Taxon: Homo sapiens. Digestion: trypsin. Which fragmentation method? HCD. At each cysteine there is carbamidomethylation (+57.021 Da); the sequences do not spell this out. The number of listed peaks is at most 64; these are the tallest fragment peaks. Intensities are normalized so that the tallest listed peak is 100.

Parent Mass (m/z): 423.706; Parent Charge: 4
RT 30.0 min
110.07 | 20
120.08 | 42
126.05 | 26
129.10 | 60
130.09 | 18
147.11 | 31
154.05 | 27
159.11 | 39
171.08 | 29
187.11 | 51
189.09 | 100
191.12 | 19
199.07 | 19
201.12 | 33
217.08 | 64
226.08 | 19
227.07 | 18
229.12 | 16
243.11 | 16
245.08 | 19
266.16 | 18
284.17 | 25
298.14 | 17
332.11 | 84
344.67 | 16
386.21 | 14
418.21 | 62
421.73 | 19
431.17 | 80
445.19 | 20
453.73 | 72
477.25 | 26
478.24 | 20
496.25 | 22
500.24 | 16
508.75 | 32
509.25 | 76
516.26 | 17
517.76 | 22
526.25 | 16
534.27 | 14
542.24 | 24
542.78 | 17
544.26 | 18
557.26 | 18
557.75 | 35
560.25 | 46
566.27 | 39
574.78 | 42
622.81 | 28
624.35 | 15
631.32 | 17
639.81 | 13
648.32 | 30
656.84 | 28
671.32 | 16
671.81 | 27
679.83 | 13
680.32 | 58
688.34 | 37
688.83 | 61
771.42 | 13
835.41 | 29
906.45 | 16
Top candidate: VSEDLNQAFKEM(+15.99)HK 0.99
Taxon: Homo sapiens
Measured neutral mass: 1690.795 Da
Peak labels: 110.07 is imm. H, 120.08 is imm. F, 129.10 is y1-H2O, 130.09 is y1-NH3, 147.11 is y1, 159.11 is a2, 187.11 is b2, 189.09 is internal SE-CO, 199.07 is internal SE-H2O, 201.12 is internal DL-CO, 217.08 is internal SE, 227.07 is internal ED-H2O, 229.12 is internal DL, 243.11 is internal NQ, 245.08 is internal ED, 266.16 is y2-H2O, 284.17 is y2, 298.14 is b3-H2O, 332.11 is internal SED, 344.67 is y5 2+, 386.21 is y6-CH4SO 2+, 418.21 is y6 2+, 421.73 is y7-CH4SO 2+, 431.17 is b4, 445.19 is internal SEDL, 453.73 is y7 2+, 496.25 is y4-CH4SO, 508.75 is y8-H2O 2+, 509.25 is y8-NH3 2+, 516.26 is a5, 517.76 is y8 2+, 526.25 is b5-H2O, 542.24 is y4-H2O, 542.78 is y9-CH4SO 2+, 544.26 is b5, 560.25 is y4, 566.27 is y9-NH3 2+, 574.78 is y9 2+, 622.81 is y10-NH3 2+, 624.35 is y5-CH4SO, 631.32 is y10 2+, 656.84 is y11-CH4SO 2+, 671.32 is y5-NH3, 679.83 is y11-H2O 2+, 680.32 is y11-NH3 2+, 688.34 is y5, 688.83 is y11 2+, 771.42 is y6-CH4SO, 835.41 is y6, 906.45 is y7